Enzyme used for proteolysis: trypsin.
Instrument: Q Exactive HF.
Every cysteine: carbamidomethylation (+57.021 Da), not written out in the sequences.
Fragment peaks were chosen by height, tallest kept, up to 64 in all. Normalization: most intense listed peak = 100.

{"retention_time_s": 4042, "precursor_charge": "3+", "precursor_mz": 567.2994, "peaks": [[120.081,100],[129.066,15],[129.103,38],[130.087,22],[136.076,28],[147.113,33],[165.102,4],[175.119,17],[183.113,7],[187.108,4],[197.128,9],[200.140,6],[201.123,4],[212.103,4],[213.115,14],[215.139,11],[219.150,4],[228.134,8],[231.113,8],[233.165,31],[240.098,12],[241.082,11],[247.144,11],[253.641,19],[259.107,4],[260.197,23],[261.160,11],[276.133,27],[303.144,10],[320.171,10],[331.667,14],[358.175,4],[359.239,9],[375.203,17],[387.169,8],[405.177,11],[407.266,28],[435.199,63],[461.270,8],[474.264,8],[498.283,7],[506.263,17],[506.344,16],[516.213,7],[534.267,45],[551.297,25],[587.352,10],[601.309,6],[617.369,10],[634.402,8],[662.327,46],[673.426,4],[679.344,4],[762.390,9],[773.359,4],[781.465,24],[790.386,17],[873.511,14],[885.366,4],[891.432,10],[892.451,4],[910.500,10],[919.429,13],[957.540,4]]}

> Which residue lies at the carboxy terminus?
Lysine [K].

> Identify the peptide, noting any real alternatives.
YRDVQQEFQVFLK
Estimated probability: 99%

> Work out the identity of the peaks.
120.081 F immonium | 435.199 b(3) | 662.327 b(5) | 534.267 b(4) | 129.103 y(1)-H2O | 147.113 y(1) | 233.165 int(FL-CO) | 407.266 y(3) | 136.076 Y immonium | 276.133 int(FQ) | 781.465 y(6) | 260.197 y(2) | 130.087 y(1)-NH3 | 375.203 int(FQV) | 790.386 b(6) | 331.667 b(5)^2+ | 919.429 b(7) | 261.160 int(FL) | 405.177 int(QEF) | 247.144 int(VF) | 320.171 b(2) | 617.369 y(5)-NH3 | 891.432 a(7) | 303.144 b(2)-NH3 | 910.500 y(7) | 762.390 a(6) | 387.169 int(QEF-H2O) | 228.134 int(VQ) | 200.140 int(VQ-CO) | 219.150 int(VF-CO) | 773.359 b(6)-NH3
Further peaks fit a co-eluting peptide: EINQMKQEILDAIR, charge 3, m/z 567.64; its peaks: 175.119 y(1) | 359.239 y(3) | 474.264 y(4) | 587.352 y(5) | 957.540 y(8)